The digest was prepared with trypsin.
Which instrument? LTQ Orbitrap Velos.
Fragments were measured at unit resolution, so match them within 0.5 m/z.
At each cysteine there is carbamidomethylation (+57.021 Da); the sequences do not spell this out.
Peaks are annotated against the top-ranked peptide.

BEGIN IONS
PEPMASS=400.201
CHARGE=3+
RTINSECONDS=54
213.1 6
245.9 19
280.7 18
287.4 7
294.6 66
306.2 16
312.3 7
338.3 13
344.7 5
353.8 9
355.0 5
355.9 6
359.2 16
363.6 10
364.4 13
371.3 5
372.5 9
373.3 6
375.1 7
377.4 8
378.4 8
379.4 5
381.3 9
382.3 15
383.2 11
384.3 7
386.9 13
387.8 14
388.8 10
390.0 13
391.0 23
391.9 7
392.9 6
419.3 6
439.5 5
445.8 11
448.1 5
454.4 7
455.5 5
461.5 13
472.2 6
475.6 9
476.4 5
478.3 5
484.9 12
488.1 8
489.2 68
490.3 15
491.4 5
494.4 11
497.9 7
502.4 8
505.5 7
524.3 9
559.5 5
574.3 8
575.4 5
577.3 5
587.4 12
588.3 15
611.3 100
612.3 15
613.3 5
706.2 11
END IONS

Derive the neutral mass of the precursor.
Take the m/z, subtract 1.00728, multiply what remains by 3, and you get 1197.581 Da.

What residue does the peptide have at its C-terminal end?
Lysine, written K.

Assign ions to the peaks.
b6(2+) at 294.6, y5(2+) at 306.2, b7(2+) at 338.3, y3-H2O at 359.2, b5 at 489.2, b5 13C at 490.3, y9(2+) at 497.9, y4 at 524.3, b6 at 588.3, y5 at 611.3, y5 13C at 612.3

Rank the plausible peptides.
GM(+15.99)VNAVSFMVK
Probability: 99%
Alternatives: n/a